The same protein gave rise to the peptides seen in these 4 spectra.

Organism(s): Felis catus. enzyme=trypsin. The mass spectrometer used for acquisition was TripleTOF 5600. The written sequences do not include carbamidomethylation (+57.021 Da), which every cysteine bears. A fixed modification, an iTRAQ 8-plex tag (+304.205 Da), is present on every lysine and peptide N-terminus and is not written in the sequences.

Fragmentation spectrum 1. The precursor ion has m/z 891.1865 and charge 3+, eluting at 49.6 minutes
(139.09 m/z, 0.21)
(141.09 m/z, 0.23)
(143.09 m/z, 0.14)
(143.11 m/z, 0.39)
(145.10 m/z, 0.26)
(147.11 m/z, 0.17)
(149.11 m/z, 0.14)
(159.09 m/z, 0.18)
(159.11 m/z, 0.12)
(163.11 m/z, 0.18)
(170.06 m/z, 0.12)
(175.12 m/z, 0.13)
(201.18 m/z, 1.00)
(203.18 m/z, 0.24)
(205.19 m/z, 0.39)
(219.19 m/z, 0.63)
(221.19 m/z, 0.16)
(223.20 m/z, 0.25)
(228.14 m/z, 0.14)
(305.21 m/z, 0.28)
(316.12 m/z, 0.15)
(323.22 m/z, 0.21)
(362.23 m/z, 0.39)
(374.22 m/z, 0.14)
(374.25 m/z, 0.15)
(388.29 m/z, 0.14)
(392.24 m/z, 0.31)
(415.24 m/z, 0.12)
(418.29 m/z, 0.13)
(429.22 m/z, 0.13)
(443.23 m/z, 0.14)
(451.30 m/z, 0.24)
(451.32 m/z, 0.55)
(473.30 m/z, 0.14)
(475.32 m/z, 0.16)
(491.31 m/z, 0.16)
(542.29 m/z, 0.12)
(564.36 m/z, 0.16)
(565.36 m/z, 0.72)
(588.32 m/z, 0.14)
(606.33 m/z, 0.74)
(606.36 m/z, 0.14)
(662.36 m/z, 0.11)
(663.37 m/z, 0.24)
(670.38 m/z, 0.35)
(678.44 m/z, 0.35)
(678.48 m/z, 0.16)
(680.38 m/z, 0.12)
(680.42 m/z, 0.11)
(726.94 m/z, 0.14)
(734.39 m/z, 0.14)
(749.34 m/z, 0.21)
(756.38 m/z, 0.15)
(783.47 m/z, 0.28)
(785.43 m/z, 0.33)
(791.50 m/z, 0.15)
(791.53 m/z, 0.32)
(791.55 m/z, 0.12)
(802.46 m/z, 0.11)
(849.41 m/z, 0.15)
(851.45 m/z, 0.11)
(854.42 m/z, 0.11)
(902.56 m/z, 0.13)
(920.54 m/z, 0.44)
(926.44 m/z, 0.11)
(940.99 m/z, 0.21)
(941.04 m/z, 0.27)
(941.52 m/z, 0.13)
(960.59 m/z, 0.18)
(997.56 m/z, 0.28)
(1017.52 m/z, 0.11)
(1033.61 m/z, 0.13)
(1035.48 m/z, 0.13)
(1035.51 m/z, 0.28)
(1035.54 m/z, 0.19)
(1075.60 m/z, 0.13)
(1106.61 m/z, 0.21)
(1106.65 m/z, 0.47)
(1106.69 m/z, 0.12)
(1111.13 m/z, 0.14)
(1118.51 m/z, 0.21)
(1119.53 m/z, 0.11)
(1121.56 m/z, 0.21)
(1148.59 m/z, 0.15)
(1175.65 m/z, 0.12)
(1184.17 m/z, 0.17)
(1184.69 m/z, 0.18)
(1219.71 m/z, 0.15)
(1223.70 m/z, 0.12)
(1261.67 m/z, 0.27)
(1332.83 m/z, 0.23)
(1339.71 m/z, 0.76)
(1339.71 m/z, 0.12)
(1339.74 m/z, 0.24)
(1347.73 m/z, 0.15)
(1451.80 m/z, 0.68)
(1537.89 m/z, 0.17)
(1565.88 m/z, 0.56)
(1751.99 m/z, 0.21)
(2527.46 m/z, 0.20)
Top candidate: SVDGKEDLIWELLNK (99%)
Marked peaks:
b3	606.33
y2	565.36
b9	1565.88
y1	451.32
y6	1106.65
y3	678.44
y4	791.53
b1	392.24
b9(2+)	783.47
b12(2+)	997.56
intact tag	305.21
b7	1339.74
b4	663.37
y8	1332.83
b10	1751.99
immonium W	159.09
a9	1537.89
b2	491.31
b3-18	588.32
b2-18	473.30
b14(2+)	1111.13
y5-18	902.56
y12(2+)	1033.61
internal-LIWE	542.29

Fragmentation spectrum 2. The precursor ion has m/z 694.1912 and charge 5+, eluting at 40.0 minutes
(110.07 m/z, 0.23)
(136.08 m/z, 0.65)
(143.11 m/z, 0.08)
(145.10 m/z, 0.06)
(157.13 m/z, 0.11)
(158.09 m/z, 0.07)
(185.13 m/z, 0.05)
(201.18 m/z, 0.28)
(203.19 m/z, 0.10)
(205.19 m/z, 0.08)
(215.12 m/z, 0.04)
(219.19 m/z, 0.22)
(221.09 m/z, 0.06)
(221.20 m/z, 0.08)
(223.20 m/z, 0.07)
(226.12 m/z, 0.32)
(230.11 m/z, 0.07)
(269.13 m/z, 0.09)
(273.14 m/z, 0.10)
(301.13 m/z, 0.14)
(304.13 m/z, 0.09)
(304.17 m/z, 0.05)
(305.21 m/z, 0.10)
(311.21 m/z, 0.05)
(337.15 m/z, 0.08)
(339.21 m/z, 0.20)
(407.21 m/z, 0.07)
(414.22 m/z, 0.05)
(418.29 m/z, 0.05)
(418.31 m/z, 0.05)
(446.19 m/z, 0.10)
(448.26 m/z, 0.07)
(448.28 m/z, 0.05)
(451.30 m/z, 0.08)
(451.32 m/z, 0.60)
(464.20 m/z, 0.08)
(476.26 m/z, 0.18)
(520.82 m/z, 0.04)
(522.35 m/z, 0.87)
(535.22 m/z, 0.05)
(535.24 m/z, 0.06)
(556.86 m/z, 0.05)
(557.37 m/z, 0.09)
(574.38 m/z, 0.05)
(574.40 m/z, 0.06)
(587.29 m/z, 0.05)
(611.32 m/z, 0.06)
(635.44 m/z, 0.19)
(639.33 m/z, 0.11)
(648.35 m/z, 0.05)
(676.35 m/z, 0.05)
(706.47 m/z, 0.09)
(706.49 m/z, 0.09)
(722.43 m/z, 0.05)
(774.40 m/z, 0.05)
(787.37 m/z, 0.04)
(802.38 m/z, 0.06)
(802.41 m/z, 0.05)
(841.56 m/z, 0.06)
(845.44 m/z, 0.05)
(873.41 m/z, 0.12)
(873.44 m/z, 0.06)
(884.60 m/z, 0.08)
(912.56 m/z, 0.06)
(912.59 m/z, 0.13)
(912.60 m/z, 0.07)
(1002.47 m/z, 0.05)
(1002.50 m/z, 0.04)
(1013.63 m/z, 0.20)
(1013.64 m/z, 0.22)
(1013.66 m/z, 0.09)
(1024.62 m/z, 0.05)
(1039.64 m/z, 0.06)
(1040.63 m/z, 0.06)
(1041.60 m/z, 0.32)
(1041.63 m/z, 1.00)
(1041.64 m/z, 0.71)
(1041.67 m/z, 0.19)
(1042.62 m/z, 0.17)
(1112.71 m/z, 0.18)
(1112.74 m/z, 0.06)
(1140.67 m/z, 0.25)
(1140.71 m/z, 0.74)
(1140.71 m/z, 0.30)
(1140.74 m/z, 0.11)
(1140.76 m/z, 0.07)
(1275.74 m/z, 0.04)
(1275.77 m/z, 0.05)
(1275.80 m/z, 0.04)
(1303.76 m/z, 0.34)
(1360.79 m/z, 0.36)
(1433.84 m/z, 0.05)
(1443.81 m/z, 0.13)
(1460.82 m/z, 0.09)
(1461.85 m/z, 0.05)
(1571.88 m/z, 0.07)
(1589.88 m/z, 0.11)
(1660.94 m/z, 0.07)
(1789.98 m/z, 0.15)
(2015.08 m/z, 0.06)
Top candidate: LRPVAAEVYGTQAEPQIHYYAVAIAK (99%)
Marked peaks:
b7	1041.63
y2	522.35
b8	1140.71
immonium Y	136.08
y1	451.32
b10	1360.79
b9	1303.76
internal-PQ	226.12
immonium H	110.07
a7	1013.64
internal-PQI	339.21
y3	635.44
internal-PQIH	476.26
a8	1112.71
b14	1789.98
internal-HY	301.13
b6	912.59
b11-18	1443.81
internal-PQIHY	639.33
internal-AI-28	157.13
b12	1589.88
internal-HY-28	273.14
y4	706.47
b2-17	557.37
internal-HYY	464.20
a6	884.60
b12-18	1571.88
internal-TQ	230.11
b13	1660.94
b5	841.56
internal-PQIHYY	802.38
b16	2015.08
b2	574.40
internal-YG	221.09
y7	1039.64
internal-AI	185.13
b11	1461.85
a11	1433.84
b7-17	1024.62
internal-IHY	414.22
b6-17(2+)	448.28

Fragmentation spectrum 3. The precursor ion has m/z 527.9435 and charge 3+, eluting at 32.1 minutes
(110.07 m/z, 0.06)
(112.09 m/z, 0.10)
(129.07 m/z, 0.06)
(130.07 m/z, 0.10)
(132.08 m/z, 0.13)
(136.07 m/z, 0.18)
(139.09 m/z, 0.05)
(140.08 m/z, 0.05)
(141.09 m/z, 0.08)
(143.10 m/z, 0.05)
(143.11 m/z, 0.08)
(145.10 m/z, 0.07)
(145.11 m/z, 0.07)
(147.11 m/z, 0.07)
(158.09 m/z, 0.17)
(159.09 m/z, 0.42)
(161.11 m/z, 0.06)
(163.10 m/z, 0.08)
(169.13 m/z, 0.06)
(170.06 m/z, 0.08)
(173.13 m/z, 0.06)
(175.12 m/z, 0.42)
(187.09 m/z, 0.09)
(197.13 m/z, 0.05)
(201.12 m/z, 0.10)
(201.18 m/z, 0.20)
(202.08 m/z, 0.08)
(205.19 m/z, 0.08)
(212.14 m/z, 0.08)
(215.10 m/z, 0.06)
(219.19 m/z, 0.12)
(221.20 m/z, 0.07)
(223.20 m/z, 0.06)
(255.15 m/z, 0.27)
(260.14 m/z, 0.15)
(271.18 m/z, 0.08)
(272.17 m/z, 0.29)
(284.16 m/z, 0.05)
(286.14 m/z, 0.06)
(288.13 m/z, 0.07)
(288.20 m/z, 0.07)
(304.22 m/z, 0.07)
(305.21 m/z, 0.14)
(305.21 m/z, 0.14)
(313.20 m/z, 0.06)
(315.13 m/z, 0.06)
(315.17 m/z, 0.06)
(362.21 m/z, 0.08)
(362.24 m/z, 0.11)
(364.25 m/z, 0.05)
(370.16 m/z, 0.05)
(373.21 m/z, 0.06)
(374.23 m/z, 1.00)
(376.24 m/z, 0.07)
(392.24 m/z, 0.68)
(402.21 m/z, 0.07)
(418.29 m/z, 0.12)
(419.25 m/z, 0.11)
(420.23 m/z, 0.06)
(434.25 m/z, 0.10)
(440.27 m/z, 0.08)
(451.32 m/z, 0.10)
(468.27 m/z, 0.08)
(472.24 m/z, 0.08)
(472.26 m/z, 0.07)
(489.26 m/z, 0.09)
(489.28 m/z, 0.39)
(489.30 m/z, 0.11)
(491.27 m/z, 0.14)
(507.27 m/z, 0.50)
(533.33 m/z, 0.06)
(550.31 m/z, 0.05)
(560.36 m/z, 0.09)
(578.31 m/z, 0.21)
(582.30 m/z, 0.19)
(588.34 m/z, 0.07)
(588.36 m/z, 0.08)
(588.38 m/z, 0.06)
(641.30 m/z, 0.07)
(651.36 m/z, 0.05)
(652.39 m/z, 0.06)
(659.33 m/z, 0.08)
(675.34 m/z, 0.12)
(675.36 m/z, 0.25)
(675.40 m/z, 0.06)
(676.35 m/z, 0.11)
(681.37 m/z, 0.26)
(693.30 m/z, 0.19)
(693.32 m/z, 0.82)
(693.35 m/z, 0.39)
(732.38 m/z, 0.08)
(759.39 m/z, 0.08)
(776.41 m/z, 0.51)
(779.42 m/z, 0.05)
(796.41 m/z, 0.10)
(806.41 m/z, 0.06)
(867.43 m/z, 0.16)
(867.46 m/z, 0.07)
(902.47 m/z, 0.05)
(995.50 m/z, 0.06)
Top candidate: SDADITWNSLR (99%)
Marked peaks:
b4	693.32
b1	392.24
y6	776.41
b2	507.27
y1	175.12
immonium W	159.09
y4	489.28
y5	675.36
b3	578.31
y1-17	158.09
intact tag	305.21
b4-18	675.34
immonium R-17	112.09
b2-18	489.26
y2-17	271.18
y4-17	472.24
y6-17	759.39
y2	288.20
internal-NSL	315.17
b5	806.41
a1	364.25
a3	550.31

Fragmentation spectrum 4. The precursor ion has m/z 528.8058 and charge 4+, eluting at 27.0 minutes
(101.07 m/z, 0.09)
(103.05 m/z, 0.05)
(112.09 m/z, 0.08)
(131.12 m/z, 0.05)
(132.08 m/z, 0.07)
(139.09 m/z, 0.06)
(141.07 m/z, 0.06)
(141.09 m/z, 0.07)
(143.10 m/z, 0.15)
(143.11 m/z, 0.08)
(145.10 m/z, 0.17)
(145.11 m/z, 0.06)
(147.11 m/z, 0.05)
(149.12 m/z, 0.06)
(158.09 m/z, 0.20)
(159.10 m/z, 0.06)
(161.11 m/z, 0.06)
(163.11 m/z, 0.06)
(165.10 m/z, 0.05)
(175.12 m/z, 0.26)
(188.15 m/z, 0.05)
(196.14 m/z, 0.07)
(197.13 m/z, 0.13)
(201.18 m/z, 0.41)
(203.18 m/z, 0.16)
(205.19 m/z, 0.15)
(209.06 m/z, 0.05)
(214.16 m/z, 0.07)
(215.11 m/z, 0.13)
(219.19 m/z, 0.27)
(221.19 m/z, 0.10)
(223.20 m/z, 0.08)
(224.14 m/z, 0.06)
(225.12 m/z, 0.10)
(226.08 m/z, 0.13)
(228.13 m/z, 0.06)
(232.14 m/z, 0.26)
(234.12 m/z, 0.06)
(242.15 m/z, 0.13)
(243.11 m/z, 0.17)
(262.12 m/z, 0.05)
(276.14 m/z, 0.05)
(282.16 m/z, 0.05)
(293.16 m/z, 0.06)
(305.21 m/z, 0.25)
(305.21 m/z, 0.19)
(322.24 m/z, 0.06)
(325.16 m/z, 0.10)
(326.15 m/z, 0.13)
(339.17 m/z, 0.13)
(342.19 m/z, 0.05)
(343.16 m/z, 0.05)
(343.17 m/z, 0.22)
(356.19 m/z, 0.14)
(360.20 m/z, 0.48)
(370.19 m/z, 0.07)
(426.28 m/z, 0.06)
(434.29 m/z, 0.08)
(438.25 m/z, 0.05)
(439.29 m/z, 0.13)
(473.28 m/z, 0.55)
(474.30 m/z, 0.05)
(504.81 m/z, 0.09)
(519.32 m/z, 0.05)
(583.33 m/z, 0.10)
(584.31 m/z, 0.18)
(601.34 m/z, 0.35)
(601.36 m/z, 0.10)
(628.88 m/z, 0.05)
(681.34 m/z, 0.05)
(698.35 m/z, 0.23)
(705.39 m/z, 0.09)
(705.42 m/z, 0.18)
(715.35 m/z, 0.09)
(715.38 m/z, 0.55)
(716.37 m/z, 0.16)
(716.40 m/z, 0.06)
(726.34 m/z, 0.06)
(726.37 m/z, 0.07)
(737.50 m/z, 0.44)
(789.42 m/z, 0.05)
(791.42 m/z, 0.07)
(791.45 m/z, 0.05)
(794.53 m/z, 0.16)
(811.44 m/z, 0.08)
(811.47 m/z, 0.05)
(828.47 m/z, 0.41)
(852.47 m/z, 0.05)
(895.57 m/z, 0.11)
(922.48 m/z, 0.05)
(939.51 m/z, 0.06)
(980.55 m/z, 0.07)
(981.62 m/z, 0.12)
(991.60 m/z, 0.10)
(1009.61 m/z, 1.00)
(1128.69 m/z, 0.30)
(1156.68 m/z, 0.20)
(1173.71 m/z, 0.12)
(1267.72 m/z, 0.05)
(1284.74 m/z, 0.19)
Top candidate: KGTNFQLNQLQGR (99%)
Marked peaks:
b4	1009.61
y6	715.38
y4	473.28
y3	360.20
b1	737.50
y7	828.47
y5	601.34
a5	1128.69
y1	175.12
y2	232.14
y6-17	698.35
y3-17	343.17
y1-17	158.09
b5	1156.68
b6	1284.74
intact tag	305.21
y5-17	584.31
internal-NQ	243.11
b2	794.53
internal-QLN	356.19
b3-18(2+)	439.29
y2-17	215.11
internal-QL	242.15
a4	981.62
b3	895.57
b4-18	991.60
immonium Q	101.07
y7-17	811.44
immonium R-17	112.09
internal-NF-28	234.12
y8-17	939.51
internal-LN	228.13
internal-FQ	276.14
b9-18(2+)	811.47
b6-17	1267.72
internal-NF	262.12

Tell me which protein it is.
Lactotransferrin (LTF, A0ABI7ZHK1).

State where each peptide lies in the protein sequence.
LRPVAAEVYGTQAEPQIHYYAVAIAK (93-118), KGTNFQLNQLQGR (119-131), SVDGKEDLIWELLNK (278-292), SDADITWNSLR (461-471).

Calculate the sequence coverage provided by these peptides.
Of 723 residues, they cover 65 (9%).